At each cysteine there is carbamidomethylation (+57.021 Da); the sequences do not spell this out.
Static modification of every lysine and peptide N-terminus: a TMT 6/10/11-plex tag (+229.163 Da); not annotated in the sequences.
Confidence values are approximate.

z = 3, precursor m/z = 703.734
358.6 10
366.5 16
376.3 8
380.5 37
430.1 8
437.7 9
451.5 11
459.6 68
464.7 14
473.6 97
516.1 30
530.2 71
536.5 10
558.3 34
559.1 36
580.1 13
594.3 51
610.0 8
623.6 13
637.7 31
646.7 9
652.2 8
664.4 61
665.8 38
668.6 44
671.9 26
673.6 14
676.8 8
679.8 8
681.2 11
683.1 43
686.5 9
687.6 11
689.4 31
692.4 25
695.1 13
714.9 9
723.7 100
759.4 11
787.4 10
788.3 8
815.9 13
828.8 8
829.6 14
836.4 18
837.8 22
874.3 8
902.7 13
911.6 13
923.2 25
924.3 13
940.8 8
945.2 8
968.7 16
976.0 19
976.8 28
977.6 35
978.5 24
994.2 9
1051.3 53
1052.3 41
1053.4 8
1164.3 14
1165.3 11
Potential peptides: {"KATWIGASGDQTFLR": "firm, 99%"}
Modified residues: only the fixed ones | Bonds covered: 11 of 14 | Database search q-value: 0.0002 | Order taken from the database: K1-T3, L14-R15
Annotation:
380.5,b3++
473.6,b4++
530.2,b5++
558.3,b6++
559.1,a1
594.3,b7++
637.7,b8++
664.4,y5
665.8,b9++
723.7,b10++
759.4,b3
787.4,b11++
828.8,b12-H2O++
836.4,y7
837.8,b12++
911.6,b13++
923.2,y8
924.3,y8 M+1
945.2,b4
994.2,y9
1051.3,y10
1052.3,y10 M+1
1164.3,y11
1165.3,y11 M+1

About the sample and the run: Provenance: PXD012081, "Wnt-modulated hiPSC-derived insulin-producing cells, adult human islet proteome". Species: Homo sapiens. Sample conditions: run type: fraction series; material: hiPSC-derived pancreatic endocrine cells and adult pancreatic islets (mixed in TMT pool); extract: basic pH reversed-phase peptide fraction. Enzyme: trypsin. Instrument: Orbitrap Fusion; fragmentation: CID. Fragment tolerance: 0.5 m/z.